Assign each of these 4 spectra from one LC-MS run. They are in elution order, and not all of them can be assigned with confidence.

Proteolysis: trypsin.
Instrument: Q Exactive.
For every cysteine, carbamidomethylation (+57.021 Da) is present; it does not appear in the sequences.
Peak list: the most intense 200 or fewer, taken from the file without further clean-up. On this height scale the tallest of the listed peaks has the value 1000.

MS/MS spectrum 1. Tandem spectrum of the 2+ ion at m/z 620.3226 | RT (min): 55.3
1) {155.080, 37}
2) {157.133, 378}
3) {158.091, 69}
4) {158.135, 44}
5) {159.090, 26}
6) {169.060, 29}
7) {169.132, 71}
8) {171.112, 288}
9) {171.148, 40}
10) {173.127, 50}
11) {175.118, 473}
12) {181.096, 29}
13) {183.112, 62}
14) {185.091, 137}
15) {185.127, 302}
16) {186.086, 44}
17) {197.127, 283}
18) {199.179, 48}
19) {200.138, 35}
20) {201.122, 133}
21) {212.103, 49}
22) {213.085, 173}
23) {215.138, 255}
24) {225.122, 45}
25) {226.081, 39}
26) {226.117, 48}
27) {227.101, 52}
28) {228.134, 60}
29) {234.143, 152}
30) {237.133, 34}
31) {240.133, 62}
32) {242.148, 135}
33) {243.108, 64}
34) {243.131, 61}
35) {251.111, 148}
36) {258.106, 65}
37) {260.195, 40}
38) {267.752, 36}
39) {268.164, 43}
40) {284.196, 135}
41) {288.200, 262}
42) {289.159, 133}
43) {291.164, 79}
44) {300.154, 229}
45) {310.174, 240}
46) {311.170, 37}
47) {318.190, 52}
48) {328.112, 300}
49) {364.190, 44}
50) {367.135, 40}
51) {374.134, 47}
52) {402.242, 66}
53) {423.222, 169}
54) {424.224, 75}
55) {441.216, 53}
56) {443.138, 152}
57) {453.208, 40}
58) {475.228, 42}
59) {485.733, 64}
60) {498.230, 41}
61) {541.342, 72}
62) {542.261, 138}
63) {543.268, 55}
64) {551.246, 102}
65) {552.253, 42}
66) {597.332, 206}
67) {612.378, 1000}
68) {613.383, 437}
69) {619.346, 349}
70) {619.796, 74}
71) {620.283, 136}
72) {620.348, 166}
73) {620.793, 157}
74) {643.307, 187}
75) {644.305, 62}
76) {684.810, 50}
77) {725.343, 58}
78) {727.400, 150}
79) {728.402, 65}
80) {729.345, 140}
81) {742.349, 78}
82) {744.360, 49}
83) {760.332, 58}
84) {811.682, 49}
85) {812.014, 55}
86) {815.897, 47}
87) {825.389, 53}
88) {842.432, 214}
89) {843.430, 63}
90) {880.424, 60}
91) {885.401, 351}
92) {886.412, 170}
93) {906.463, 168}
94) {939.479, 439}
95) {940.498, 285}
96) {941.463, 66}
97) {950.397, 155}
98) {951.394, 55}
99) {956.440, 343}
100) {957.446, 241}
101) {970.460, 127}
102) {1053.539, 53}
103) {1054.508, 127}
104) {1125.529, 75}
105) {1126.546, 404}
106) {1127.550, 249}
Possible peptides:
1. IADPDDPIINR via the M+1 peak, firm, 99%
Formula: C53H87N15O19
Neutral mass: 1238.631 Da (M+1 peak)
Peak assignments:
612.378 → y5
175.118 → y1
939.479 → y8
613.383 → y5 isotope
157.133 → a2
185.127 → b2
328.112 → internal-DPD
300.154 → b3
842.432 → y7
443.138 → internal-DPDD
727.400 → y6
289.159 → y2
1054.508 → y9
158.091 → y1-NH3
402.242 → y3
728.402 → y6 isotope
843.430 → y7 isotope
158.135 → a2 isotope

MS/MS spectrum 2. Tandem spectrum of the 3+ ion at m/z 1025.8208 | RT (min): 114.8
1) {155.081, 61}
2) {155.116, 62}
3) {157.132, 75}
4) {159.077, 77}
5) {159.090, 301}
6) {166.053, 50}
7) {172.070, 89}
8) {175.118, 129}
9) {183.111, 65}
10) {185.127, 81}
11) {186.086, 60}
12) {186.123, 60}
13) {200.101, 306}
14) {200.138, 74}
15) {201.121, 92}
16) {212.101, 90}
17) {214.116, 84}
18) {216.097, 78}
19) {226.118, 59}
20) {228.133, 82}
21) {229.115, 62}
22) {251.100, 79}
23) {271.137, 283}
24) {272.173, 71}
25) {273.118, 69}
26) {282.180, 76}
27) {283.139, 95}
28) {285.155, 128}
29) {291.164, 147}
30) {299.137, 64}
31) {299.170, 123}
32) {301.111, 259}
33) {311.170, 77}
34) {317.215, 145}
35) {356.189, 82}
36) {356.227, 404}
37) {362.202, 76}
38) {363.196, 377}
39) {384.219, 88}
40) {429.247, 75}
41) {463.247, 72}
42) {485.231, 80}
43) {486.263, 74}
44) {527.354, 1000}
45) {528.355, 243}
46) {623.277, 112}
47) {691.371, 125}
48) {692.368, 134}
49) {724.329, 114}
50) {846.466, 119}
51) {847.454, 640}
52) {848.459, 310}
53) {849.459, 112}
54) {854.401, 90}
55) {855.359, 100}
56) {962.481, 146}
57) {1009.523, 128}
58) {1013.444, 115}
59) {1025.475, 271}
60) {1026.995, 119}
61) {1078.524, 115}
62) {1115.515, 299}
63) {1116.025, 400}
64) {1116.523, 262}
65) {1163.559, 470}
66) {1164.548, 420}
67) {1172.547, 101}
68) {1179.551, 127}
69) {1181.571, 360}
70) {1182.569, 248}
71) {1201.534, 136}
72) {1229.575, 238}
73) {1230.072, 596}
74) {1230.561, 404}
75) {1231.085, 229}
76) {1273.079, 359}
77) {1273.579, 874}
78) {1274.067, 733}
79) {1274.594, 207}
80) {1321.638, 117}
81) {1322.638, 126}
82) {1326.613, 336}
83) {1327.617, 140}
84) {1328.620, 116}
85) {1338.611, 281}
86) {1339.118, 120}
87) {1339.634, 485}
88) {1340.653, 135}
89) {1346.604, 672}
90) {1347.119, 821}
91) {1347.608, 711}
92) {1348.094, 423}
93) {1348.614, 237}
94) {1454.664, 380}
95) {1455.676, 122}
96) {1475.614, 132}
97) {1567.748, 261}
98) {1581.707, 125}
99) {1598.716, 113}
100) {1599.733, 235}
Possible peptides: not identified
Neutral mass: 3074.441 Da

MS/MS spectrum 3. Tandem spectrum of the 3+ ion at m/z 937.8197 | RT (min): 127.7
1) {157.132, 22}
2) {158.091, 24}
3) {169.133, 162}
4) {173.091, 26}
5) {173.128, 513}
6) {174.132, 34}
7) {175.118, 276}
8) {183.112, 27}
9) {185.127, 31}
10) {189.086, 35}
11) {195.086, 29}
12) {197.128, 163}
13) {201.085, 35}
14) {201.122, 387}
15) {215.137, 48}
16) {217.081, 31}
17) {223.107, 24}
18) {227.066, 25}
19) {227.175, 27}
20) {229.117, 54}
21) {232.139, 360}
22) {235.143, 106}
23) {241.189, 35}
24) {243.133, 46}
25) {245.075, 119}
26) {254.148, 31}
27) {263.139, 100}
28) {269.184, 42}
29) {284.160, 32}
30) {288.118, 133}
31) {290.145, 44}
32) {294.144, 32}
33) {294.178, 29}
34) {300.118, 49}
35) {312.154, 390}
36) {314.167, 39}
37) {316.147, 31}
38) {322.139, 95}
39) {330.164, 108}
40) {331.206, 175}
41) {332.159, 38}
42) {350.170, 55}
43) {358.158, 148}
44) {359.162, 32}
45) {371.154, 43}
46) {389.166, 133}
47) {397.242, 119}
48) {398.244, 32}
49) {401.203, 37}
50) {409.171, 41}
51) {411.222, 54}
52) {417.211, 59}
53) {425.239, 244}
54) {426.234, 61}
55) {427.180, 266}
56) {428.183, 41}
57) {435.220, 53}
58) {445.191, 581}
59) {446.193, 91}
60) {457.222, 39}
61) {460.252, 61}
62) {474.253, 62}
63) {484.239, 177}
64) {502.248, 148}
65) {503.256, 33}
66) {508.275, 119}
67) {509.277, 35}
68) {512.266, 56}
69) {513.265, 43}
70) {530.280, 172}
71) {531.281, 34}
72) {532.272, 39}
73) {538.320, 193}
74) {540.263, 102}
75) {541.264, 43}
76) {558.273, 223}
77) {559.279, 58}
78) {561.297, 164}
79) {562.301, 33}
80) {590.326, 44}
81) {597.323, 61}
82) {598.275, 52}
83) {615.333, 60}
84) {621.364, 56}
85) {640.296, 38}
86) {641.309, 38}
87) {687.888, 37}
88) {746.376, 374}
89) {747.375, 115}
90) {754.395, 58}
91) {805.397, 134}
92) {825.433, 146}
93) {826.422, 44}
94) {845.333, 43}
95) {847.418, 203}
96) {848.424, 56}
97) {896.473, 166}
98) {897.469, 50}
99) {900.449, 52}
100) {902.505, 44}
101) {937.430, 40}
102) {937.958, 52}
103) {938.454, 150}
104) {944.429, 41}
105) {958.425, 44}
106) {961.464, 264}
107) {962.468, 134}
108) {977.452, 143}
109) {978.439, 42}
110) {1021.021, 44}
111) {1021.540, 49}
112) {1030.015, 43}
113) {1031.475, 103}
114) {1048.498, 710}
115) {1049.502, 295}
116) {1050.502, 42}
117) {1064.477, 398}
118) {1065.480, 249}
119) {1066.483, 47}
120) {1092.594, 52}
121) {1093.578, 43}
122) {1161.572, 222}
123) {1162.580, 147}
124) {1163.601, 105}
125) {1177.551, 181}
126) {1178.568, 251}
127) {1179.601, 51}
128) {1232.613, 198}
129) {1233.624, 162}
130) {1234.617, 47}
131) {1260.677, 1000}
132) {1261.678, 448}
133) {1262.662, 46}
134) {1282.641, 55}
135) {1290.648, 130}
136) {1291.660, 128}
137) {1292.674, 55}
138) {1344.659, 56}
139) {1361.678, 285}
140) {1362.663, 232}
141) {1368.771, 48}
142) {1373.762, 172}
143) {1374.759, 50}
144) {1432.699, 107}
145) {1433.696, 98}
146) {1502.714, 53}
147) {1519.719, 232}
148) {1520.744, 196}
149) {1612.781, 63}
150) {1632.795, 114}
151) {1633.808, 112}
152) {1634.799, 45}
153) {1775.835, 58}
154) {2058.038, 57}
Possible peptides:
1. SIEDLPVPVDILSAEALSNTGQTEVGR via the M+1 peak, firm, 99%
Formula: C120H200N32O45
Neutral mass: 2810.437 Da (M+1 peak)
Peak assignments:
1048.498 → y10
445.191 → b4
173.128 → a2
312.154 → b3-H2O
201.122 → b2
746.376 → y7
232.139 → y2
1049.502 → y10 isotope
175.118 → y1
427.180 → b4-H2O
961.464 → y9
425.239 → internal-DLPV
1519.719 → y15
558.273 → b5
1161.572 → y11
847.418 → y8
1232.613 → y12
538.320 → internal-PVDIL
331.206 → y3
530.280 → a5
561.297 → y5
197.128 → internal-PV
169.133 → internal-PV-CO
1233.624 → y12 isotope
358.158 → internal-IED
1162.580 → y11 isotope
962.468 → y9 isotope
288.118 → internal-SAE
245.075 → internal-ED
508.275 → internal-PVPVD
747.375 → y7 isotope
1632.795 → y16
1633.808 → y16 isotope
330.164 → b3
1432.699 → y14
1031.475 → y10-NH3
540.263 → b5-H2O
1433.696 → y14 isotope
446.193 → b4 isotope
460.252 → y4
754.395 → b7
559.279 → b5 isotope
848.424 → y8 isotope
229.117 → internal-DL
411.222 → internal-VPVD
1502.714 → y15-NH3
215.137 → internal-IE-CO
1234.617 → y12 2nd isotope
243.133 → internal-IE
1634.799 → y16 2nd isotope
541.264 → b5-H2O isotope
1050.502 → y10 2nd isotope
428.183 → b4-H2O isotope
944.429 → y9-NH3
314.167 → internal-EAL
401.203 → internal-LSAE
509.277 → internal-PVPVD isotope
201.085 → internal-AE
174.132 → a2 isotope
531.281 → a5 isotope
562.301 → y5 isotope
359.162 → internal-IED isotope
185.127 → internal-AL
217.081 → internal-ED-CO
294.178 → internal-PVP
227.175 → internal-IL
183.112 → b2-H2O
173.091 → internal-AE-CO
227.066 → internal-ED-H2O
158.091 → y1-NH3
157.132 → internal-AL-CO

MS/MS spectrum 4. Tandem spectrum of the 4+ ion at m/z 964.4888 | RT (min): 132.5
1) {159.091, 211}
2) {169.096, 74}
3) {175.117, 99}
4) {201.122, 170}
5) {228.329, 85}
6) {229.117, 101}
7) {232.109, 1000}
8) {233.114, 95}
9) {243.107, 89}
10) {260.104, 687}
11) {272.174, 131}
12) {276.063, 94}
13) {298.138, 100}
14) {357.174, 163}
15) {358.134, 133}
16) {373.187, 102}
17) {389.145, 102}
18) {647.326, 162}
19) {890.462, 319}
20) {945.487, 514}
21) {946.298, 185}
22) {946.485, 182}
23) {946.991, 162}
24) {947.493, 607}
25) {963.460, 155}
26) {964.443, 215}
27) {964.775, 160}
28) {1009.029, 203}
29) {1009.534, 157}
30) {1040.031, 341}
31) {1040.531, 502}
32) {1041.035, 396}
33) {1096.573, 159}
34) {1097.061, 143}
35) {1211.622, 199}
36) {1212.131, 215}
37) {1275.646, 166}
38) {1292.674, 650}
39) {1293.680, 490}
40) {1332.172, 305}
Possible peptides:
1. CVLDCITSLQN[Deamidated]GADLLWIETEKPHIGQIAGMVNR via the M+2 peak, tentative, 60%
2. CVLDCITSLQNGADLLWIETEKPHIGQIAGMVNR via the M+3 peak, speculative, 30%
A deamidated peptide is hard to tell from a heavier isotope of the unmodified one.
Neutral mass: 3853.926 Da (M+2 peak)
Peak assignments (top candidate):
232.109 → a2
260.104 → b2
1292.674 → y12
947.493 → y9 2nd isotope
945.487 → y9
1040.531 → y18++ isotope
1293.680 → y12 isotope
1041.035 → y18++ 2nd isotope
1040.031 → y18++
890.462 → y16++
1332.172 → y24++
159.091 → imm. W
946.485 → y9 isotope
201.122 → internal-SL
1275.646 → y12-NH3
357.174 → internal-LQN[Deamidated]
647.326 → y6
1096.573 → y19++
373.187 → b3
389.145 → internal-LDC
229.117 → internal-LD
175.117 → y1
233.114 → a2 isotope
276.063 → internal-DC